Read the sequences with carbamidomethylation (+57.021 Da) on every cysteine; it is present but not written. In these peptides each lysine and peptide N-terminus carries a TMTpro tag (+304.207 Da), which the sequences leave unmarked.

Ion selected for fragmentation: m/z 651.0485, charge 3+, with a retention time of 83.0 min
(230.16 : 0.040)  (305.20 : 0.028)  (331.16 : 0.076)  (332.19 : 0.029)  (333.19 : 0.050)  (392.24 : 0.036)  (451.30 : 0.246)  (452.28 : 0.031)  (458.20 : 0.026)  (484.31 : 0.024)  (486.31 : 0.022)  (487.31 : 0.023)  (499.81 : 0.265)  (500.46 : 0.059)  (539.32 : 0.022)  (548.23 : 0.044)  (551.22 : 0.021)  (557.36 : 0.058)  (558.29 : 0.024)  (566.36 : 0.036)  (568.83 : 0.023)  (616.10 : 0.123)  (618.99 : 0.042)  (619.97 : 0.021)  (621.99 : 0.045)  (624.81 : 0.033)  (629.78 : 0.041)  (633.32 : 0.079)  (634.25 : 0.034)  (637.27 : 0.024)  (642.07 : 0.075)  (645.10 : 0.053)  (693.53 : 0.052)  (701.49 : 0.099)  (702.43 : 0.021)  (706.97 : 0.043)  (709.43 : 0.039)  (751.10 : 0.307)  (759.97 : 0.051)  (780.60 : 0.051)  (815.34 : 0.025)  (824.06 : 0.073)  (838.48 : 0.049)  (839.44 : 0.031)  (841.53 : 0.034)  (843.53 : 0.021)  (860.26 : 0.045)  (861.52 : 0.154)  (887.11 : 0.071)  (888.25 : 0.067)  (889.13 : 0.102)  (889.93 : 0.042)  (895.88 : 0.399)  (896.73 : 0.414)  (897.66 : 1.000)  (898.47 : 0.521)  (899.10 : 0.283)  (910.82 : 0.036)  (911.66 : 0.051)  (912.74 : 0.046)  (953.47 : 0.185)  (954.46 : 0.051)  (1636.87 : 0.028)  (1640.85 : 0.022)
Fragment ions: 451.30 (y1 +K); 566.36 (y2 +D); 499.81 (y3^2+ +K); 557.36 (y4^2+ +D); 621.99 (y5^2+ +E); 706.97 (y7^2+ +GI); 780.60 (y8^2+ +F); 392.24 (b1 +S); 539.32 (b2 +F); 709.43 (b4 +GI); 838.48 (b5 +E); 953.47 (b6 +D); 693.53 (b7^2+ +K); 751.10 (b8^2+ +D); 452.28 (y1 13C); 839.44 (b5 13C); 954.46 (b6 13C)
Top candidate: SFGIEDKDK (confidence 0.99)
PTMs: only the fixed ones
Chemical formula: C69[13C]21H146N14[15N]6O26
Calculated mass: 1950.1244 Da
Precursor error: -0.4 ppm
Bond coverage: 7 of 8
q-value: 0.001
Protein match: DNA repair protein RAD50 (RAD50, Q92878)
Neutral mass: 1950.124 Da

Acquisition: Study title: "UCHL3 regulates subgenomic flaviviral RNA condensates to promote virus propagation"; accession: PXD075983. Sample: Homo sapiens. Conditions of this sample: strain: HEK293; material: streptavidin pulldown of cell lysate; extract: biotinylated proteins (BASU proximity labelling, streptavidin enrichment); mixed conditions: ZIKV sfRNA-BoxB or control RNA motif, Zika virus or mock infection. Enzyme used for proteolysis: trypsin. Precursors were fragmented using CID; instrument: Q Exactive HF. Fragments were measured at unit resolution, so match them within 0.5 m/z.